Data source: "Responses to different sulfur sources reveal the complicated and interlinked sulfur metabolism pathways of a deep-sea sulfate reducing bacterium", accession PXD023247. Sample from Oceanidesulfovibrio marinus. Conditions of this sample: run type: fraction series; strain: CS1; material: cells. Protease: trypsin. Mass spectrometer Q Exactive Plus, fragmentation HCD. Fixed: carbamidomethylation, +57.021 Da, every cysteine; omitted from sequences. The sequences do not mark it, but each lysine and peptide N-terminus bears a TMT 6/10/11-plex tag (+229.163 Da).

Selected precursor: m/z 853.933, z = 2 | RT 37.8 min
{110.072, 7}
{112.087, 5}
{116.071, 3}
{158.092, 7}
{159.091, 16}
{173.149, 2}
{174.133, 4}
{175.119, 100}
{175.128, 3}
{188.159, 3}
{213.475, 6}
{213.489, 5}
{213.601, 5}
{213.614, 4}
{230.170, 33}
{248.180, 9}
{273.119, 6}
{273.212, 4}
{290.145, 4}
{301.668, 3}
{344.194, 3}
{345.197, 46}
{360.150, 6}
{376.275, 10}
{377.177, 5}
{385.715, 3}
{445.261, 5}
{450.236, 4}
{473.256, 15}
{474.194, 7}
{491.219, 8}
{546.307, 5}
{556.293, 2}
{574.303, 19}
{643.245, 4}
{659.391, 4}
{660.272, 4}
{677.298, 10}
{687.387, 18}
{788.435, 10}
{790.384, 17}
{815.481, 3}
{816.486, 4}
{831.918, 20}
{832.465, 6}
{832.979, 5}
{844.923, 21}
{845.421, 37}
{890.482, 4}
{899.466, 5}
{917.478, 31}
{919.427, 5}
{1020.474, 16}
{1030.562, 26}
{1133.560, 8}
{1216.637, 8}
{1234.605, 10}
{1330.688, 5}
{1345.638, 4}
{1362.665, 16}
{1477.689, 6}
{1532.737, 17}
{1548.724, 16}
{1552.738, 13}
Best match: DQTITEIWNSDR
ID confidence: very high, 99%
PTMs: only the fixed ones; Matched intensity: 78%; Neutral mass: 1705.851 Da
Labelled peaks:
ion	m/z
y1	175.119
y2	290.145
y3	377.177
y4	491.219
y5	677.298
y6	790.384
y7	919.427
y8	1020.474
y9	1133.560
y10	1234.605
y11	1362.665
b1	345.197
b2	473.256
b3	574.303
b4	687.387
b5	788.435
b6	917.478
b7	1030.562
b8	1216.637
b9	1330.688
b11	1532.737
y1-NH3	158.092
y2-NH3	273.119
y3-NH3	360.150
y4-NH3	474.194
y5-NH3	660.272
y11-NH3	1345.638
b3-H2O	556.293
b6-H2O	899.466
a2	445.261
a3	546.307
a4	659.391
precursor-H2O^2+	844.923
precursor-NH3^2+	845.421
Imm-R-NH3	112.087
Imm-W	159.091
cleaved tag	230.170